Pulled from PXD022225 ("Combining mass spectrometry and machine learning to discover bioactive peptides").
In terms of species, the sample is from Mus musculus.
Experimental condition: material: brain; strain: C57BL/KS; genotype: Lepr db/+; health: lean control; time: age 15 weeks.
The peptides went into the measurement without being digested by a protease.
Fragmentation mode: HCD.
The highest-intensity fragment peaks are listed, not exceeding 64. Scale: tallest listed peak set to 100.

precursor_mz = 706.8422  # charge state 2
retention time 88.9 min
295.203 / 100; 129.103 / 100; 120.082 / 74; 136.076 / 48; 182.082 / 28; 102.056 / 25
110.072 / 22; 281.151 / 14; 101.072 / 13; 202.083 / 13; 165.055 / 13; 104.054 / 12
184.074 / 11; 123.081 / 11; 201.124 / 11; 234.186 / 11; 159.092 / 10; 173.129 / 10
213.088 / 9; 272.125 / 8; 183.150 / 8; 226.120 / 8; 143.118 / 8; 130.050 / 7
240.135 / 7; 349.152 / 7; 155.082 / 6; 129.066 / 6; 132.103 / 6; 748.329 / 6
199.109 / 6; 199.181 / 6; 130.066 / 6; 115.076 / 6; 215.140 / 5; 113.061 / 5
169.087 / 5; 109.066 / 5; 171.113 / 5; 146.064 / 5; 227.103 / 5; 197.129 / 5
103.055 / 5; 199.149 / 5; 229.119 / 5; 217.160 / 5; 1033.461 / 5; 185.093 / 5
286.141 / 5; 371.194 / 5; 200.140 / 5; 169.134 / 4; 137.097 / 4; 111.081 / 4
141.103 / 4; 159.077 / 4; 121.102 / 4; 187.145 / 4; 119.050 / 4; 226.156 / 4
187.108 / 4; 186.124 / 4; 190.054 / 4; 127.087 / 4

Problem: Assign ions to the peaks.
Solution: y1 +Y at 182.082; y2 +V at 281.151; b2 +SN at 202.083; b3 +F at 349.152; b7 at 748.329; b10 +LGD at 1033.461; b2-H2O at 184.074; int GDV at 272.125; int LGD at 286.141; int EALG at 371.194; Imm-Q at 101.072; Imm-E at 102.056; Imm-F at 120.082; Imm-Y at 136.076

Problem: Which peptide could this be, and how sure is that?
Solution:
* SNFAQEALGDVVY	confident

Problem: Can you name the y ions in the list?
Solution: y1 and y2.

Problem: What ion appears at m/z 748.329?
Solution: The peak at m/z 748.329 is assigned to b7, which represents the first 7 residues (SNFAQEA), charge 1+.

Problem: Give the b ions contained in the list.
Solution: b2, b3, b7 and b10.